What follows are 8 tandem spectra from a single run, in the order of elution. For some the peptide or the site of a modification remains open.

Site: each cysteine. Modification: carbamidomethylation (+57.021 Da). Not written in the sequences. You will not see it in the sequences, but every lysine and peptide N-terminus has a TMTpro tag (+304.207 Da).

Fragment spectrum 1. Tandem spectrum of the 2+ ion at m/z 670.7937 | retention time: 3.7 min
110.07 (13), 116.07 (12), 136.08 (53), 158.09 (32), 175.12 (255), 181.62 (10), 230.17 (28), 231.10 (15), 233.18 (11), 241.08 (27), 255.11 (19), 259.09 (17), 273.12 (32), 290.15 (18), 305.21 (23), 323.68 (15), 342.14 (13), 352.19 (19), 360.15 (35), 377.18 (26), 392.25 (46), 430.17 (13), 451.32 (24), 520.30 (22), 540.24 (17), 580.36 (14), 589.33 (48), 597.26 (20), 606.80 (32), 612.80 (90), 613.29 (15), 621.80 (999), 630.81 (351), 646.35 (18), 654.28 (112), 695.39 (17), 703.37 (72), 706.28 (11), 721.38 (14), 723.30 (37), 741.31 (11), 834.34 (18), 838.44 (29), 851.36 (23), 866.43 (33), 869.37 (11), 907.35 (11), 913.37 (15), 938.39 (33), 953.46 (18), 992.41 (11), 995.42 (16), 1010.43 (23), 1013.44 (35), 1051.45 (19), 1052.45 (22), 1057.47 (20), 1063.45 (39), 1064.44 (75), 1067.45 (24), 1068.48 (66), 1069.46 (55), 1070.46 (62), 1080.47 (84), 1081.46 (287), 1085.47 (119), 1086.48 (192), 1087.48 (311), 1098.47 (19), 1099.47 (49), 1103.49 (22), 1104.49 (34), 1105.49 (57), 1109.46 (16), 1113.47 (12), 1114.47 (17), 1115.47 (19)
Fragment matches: 136.08 imm Y, 158.09 y1-17, 175.12 y1, 273.12 y2-17, 290.15 y2, 305.21 tag ion, 360.15 y3-17, 377.18 y3, 392.25 b1, 520.30 b2, 540.24 y4, 589.33 b3-98, 597.26 y5, 621.80 parent-98^2, 646.35 b4-98, 654.28 y6, 703.37 b5-98, 723.30 y7-98, 851.36 y8-98, 866.43 b6-98, 953.46 b7-98, 1068.48 b8-98
Top candidate: SQS(ph)GGYSDR 95% / S(ph)QSGGYSDR 5%
The site of the modification is ambiguous.
Mods: phosphorylation on S3
Formula: C45[13C]7H83N14[15N]2O23P
Taxon: Homo sapiens
Neutral mass: 1339.573 Da
Residues whose order the peaks leave open: none

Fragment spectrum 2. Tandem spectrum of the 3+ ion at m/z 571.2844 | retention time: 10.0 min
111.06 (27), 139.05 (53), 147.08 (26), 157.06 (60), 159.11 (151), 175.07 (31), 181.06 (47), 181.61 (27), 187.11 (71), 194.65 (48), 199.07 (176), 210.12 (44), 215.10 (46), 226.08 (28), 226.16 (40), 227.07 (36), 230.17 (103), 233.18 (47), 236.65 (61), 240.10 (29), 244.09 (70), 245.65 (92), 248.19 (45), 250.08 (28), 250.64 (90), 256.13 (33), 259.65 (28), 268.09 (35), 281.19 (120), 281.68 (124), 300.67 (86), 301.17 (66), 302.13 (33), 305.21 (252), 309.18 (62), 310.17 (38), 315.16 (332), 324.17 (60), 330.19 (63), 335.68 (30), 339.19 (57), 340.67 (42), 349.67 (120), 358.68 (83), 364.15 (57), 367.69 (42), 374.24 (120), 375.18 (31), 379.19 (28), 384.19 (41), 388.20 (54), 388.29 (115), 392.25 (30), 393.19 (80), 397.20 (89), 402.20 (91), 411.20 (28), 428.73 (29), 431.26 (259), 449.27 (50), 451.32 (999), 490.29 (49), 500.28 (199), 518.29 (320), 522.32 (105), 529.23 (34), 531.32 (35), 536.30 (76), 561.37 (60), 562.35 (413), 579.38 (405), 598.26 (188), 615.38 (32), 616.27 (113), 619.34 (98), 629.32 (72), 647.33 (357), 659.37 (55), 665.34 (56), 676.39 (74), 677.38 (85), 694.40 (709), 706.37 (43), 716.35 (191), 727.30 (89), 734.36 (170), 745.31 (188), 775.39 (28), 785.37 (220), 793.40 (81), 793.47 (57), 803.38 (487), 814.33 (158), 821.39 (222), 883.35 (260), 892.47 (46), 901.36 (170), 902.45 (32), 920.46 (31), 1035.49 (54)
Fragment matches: 147.08 int(SS-28), 157.06 int(SS-18), 159.11 int(SV-28), 175.07 int(SS), 187.11 int(SV), 215.10 int(VD), 226.16 y1^2, 244.09 int(DQ), 281.68 y2-17^2, 302.13 int(SVD), 305.21 tag ion, 339.19 y3-17^2, 431.26 b2-98, 451.32 y1, 518.29 b3-98, 529.23 b2, 561.37 y2-18, 562.35 y2-17, 579.38 y2, 598.26 b3-18, 616.27 b3, 647.33 b4-98, 676.39 y3-18, 677.38 y3-17, 694.40 y3, 727.30 b4-18, 734.36 b5-98, 745.31 b4, 793.47 y4, 814.33 b5-18, 821.39 b6-98, 901.36 b6-18, 920.46 b7-98, 1035.49 b8-98
Top candidate: S(ph)GSESSVDQK 85% / SGS(ph)ESSVDQK 10%
The site of the modification is ambiguous.
Mods: phosphorylation on S1
Formula: C55[13C]14H117N14[15N]4O29P
Taxon: Homo sapiens
Neutral mass: 1710.831 Da
Residues whose order the peaks leave open: S1-G2

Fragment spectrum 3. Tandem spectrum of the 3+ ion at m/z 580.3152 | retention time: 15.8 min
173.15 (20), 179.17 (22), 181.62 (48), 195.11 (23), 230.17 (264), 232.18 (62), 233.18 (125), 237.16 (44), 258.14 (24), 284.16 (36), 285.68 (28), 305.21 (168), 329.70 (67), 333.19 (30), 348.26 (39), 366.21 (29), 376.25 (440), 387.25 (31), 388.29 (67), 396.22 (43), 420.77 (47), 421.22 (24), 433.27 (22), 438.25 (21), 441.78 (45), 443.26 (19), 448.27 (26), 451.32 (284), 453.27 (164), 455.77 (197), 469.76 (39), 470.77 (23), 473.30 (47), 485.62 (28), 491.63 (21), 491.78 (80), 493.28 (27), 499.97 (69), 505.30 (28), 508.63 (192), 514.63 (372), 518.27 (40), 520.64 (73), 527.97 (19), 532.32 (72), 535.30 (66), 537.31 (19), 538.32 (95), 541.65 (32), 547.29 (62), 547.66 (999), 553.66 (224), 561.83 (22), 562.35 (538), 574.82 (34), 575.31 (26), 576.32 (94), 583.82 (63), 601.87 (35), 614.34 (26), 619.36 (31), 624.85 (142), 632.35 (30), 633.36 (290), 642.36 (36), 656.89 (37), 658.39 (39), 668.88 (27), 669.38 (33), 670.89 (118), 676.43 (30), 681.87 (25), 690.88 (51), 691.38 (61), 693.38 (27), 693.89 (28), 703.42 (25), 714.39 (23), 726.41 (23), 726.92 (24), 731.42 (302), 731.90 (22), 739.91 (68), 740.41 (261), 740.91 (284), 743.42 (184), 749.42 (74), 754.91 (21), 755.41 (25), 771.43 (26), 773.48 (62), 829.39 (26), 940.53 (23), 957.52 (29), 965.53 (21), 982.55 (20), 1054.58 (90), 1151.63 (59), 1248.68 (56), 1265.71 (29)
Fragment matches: 284.16 y3-98, 305.21 tag ion, 348.26 a1, 366.21 y7-98^2, 376.25 b1, 438.25 int(PPSR), 448.27 int(RPPP), 455.77 b6^2, 473.30 b2, 535.30 int(PPPSR), 537.31 y5-98, 547.66 parent-98^3, 632.35 int(PPPSRP), 633.36 y12-98^2, 670.89 b10-17^2, 731.42 y7-98, 829.39 y7, 1265.71 y12-98
Top candidate: APPPSRPPPRPS(ph)V 90%
Mods: phosphorylation on S12
Formula: C69[13C]7H125N20[15N]2O22P
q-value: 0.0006
Taxon: Homo sapiens
Neutral mass: 1737.924 Da
Residues whose order the peaks leave open: P3-R6, P7-V13

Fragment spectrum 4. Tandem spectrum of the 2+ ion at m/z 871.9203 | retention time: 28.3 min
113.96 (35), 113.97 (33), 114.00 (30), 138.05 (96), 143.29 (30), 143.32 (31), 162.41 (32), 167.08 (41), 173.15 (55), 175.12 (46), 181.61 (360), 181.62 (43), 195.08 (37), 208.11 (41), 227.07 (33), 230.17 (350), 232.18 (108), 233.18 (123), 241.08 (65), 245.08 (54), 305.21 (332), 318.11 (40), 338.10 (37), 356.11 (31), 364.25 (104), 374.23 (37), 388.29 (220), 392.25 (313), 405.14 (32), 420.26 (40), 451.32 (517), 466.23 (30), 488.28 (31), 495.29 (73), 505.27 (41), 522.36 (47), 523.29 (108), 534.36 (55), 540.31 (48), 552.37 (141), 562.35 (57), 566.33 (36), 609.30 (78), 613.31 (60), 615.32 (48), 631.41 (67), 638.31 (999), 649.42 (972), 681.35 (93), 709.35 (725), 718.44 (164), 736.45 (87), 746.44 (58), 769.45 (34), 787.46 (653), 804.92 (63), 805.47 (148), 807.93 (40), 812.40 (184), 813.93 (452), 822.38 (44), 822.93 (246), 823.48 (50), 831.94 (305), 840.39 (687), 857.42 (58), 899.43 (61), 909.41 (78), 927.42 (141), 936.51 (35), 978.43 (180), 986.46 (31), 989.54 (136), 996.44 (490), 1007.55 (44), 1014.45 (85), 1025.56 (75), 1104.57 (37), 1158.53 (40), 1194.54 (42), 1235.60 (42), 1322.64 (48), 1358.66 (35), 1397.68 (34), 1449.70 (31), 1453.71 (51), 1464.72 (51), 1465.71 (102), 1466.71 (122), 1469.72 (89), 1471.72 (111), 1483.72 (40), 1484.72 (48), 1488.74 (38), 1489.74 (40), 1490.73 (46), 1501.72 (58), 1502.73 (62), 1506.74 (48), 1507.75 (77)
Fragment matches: 305.21 tag ion, 318.11 int(MDA), 364.25 a1, 392.25 b1, 405.14 int(DAMS), 451.32 y1, 495.29 a2, 505.27 b2-18, 523.29 b2, 534.36 y2-18, 552.37 y2, 631.41 y3-18, 638.31 b3, 649.42 y3, 681.35 a4, 709.35 b4, 718.44 y4-98, 805.47 y5-98, 812.40 a5, 822.38 b5-18, 822.93 parent-98^2, 840.39 b5, 899.43 a6, 909.41 b6-18, 927.42 b6, 936.51 y6-98, 996.44 b7-98, 1007.55 y7-98, 1194.54 b9-98
Top candidate: SMDAMSS(ph)PTK 98%
Mods: phosphorylation on S7
Formula: C57[13C]14H122N13[15N]4O26PS2
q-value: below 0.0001
Taxon: Homo sapiens
Neutral mass: 1741.826 Da
Residues whose order the peaks leave open: none

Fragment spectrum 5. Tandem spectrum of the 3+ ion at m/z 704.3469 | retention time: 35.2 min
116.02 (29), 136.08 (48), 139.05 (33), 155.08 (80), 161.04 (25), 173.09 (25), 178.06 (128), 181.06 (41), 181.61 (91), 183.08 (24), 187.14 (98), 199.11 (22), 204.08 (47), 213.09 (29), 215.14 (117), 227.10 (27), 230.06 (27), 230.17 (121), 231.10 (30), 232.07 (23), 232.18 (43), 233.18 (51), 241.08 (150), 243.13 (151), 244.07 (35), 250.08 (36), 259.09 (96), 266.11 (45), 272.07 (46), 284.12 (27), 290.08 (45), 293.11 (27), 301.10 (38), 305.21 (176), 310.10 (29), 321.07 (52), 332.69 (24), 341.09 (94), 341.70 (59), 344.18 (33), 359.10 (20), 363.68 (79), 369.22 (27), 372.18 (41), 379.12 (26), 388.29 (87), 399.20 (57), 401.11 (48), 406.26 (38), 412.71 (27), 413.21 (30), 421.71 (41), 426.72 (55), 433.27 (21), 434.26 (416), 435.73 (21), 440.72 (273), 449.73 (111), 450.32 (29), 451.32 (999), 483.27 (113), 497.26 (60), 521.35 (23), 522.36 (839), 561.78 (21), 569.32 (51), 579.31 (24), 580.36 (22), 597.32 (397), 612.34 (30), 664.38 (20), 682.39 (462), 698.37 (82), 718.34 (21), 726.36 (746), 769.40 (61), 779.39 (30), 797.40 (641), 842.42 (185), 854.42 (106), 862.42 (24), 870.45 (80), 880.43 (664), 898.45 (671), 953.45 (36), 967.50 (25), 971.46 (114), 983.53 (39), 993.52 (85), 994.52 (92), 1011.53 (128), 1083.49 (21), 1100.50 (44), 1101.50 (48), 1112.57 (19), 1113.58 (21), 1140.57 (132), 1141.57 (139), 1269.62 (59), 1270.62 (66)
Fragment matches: 136.08 imm Y, 155.08 int(AT-18), 173.09 int(AT), 187.14 int(TL-28), 204.08 int(CA-28), 215.14 int(TL), 231.10 int(EE-28), 232.07 int(CA), 241.08 int(EE-18), 243.13 int(LE), 259.09 int(EE), 272.07 int(EC-18), 290.08 int(EC), 293.11 int(YE), 305.21 tag ion, 321.07 int(CC), 341.70 y3^2, 344.18 int(TLE), 372.18 int(LEE), 406.26 a1, 421.71 y4^2, 434.26 b1, 451.32 y1, 522.36 y2, 569.32 a2, 579.31 b2-18, 597.32 b2, 664.38 y3-18, 682.39 y3, 698.37 a3, 726.36 b3, 769.40 a4, 779.39 b4-18, 797.40 b4, 842.42 y4, 870.45 a5, 880.43 b5-18, 898.45 b5, 953.45 y5-18, 971.46 y5, 983.53 a6, 993.52 b6-18, 994.52 b6-18 iso1, 1011.53 b6, 1100.50 y6, 1101.50 y6 iso1, 1112.57 a7, 1113.58 a7 iso1, 1140.57 b7, 1141.57 b7 iso1, 1269.62 b8, 1270.62 b8 iso1
Top candidate: EYEATLEECCAK 99%
Mods: only the fixed ones
Formula: C77[13C]14H145N17[15N]4O31S2
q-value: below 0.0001
Taxon: Bos taurus
Neutral mass: 2110.019 Da
Residues whose order the peaks leave open: none

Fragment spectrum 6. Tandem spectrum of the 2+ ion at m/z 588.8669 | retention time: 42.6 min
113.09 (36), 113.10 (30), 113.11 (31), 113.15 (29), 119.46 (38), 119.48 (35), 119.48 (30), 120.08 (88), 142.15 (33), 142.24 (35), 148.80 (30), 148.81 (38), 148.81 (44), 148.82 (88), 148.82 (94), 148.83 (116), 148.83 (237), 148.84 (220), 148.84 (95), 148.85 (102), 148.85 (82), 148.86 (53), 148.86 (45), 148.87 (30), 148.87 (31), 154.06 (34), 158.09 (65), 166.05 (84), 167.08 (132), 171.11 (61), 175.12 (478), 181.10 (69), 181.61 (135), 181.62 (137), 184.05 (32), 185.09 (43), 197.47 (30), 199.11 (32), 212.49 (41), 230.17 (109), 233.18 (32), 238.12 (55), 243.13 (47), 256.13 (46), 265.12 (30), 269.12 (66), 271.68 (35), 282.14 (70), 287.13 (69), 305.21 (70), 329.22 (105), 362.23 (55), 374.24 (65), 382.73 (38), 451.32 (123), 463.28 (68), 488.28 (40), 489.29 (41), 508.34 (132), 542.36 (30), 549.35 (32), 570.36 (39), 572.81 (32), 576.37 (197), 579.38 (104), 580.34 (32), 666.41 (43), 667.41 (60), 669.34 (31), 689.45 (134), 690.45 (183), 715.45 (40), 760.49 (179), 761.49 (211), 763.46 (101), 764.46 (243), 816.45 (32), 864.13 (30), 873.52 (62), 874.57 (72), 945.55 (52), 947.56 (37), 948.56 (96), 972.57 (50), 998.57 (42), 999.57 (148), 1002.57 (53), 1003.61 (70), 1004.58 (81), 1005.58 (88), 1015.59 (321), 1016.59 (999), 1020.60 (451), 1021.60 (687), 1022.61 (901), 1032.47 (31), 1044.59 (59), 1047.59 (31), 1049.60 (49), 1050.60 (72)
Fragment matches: 158.09 y1-17, 175.12 y1, 287.13 y2-17, 305.21 tag ion, 362.23 b1, 463.28 b2, 488.28 y4, 576.37 b3, 689.45 b4, 760.49 b5
Top candidate: GTLLALER 90%
Mods: only the fixed ones
Formula: C46[13C]7H94N12[15N]2O15
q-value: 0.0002
Taxon: Homo sapiens
Neutral mass: 1175.719 Da
Residues whose order the peaks leave open: L6-E7

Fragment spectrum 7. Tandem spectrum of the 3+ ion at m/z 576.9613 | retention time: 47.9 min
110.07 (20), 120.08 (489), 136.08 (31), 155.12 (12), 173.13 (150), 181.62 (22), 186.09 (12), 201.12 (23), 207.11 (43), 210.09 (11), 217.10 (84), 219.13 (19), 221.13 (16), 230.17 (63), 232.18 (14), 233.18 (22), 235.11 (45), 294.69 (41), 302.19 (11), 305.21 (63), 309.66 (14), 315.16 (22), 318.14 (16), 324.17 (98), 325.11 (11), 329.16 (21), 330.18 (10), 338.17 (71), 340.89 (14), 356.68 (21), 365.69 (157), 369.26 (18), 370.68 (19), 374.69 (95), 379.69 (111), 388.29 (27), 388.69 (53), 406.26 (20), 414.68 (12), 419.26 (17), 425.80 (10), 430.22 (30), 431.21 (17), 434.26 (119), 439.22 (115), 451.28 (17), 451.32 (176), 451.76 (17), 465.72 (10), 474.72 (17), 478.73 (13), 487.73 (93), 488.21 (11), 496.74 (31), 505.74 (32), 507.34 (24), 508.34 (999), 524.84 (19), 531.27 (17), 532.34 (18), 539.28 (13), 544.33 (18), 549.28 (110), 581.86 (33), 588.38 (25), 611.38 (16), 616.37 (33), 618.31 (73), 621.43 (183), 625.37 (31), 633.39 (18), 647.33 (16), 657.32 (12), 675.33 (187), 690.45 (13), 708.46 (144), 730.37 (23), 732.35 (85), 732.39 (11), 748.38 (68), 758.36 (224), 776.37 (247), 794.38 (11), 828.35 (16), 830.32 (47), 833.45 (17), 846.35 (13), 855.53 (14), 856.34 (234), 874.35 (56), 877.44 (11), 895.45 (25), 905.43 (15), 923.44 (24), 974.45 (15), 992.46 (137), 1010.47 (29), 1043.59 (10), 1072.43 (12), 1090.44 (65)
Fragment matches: 120.08 imm F, 173.13 int(SL-28), 201.12 int(SL), 207.11 int(FS-28), 217.10 int(FS-18), 235.11 int(FS), 305.21 tag ion, 406.26 a1, 419.26 y5-18^2, 434.26 b1, 451.32 y1, 508.34 y2, 531.27 b2-18, 549.28 b2, 618.31 b3-98, 621.43 y3, 675.33 b4-98, 690.45 y4-18, 708.46 y4, 776.37 b5-98, 846.35 a5, 855.53 y5, 856.34 b5-18, 874.35 b5, 923.44 b6-98, 1010.47 b7-98, 1090.44 b7-18
Top candidate: EDS(ph)GTFSLGK 99%
Mods: phosphorylation on S3
Formula: C60[13C]14H120N13[15N]4O27P
Taxon: Homo sapiens
Neutral mass: 1727.862 Da
Residues whose order the peaks leave open: S3-T5

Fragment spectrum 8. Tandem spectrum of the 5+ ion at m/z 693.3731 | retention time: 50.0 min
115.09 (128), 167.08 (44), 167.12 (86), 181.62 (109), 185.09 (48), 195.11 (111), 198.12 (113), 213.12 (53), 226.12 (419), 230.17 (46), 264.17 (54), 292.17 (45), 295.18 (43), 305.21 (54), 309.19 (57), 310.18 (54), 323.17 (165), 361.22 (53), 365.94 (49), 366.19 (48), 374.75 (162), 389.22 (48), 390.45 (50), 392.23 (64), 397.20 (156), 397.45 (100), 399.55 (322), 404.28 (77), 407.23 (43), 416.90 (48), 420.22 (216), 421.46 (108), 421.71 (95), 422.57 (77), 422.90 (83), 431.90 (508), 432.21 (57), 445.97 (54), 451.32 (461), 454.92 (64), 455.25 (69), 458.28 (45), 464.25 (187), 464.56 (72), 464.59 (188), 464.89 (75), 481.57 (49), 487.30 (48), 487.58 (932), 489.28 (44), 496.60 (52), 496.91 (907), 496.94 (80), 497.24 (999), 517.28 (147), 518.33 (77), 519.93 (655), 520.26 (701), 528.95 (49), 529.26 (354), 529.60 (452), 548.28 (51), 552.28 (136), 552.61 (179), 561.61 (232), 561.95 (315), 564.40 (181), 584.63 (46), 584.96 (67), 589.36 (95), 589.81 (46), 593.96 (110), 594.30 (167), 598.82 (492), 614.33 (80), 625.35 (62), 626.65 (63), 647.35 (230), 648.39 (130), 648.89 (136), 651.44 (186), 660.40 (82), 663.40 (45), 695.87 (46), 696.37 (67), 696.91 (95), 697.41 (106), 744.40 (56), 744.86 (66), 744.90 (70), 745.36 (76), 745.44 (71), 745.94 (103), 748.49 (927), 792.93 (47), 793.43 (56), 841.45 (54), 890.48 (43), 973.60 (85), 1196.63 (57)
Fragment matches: 292.17 int(PPP), 305.21 tag ion, 323.17 int(PPQ), 374.75 y4^2, 389.22 int(PPPP), 404.28 b1, 420.22 int(PPPQ), 432.21 b8^3, 451.32 y1, 464.56 b9^3, 464.89 b9^3 iso1, 487.30 y6^2, 496.91 b10^3, 497.24 b10^3 iso1, 517.28 int(PPPPQ), 529.26 b11^3, 529.60 b11^3 iso1, 548.28 int(PPQPQ), 561.61 b12^3, 561.95 b12^3 iso1, 564.40 y2, 593.96 b13^3, 594.30 b13^3 iso1, 598.82 b8-98^2, 614.33 int(PPPPPQ), 647.35 b9-98^2, 648.39 y9^2, 648.89 y9^2 iso1, 651.44 y3, 695.87 b10-98^2, 696.37 b10-98^2 iso1, 696.91 y10^2, 697.41 y10^2 iso1, 744.40 b11-98^2, 744.86 b10^2, 744.90 b11-98^2 iso1, 745.36 b10^2 iso1, 745.44 y11^2, 745.94 y11^2 iso1, 748.49 y4, 792.93 b12-98^2, 793.43 b12-98^2 iso1, 841.45 b13-98^2, 973.60 y6, 1196.63 b8-98
Top candidate: VIS(ph)HDRDSPPPPPPPPPPPQPQPSLK 55% / VISHDRDS(ph)PPPPPPPPPPPQPQPSLK 45%
The site of the modification is ambiguous.
Taxon: Homo sapiens
Neutral mass: 3461.829 Da

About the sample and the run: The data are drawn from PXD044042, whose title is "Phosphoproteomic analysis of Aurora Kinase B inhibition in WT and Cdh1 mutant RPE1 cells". Sampled organism(s): Homo sapiens. Experimental condition: strain: RPE1; material: cells; tmt mix: wild type and Cdh1 mutant, barasertib and untreated. The peptides come from proteins digested with trypsin. Mass spectrometer: Orbitrap Eclipse. Fragmentation method: HCD.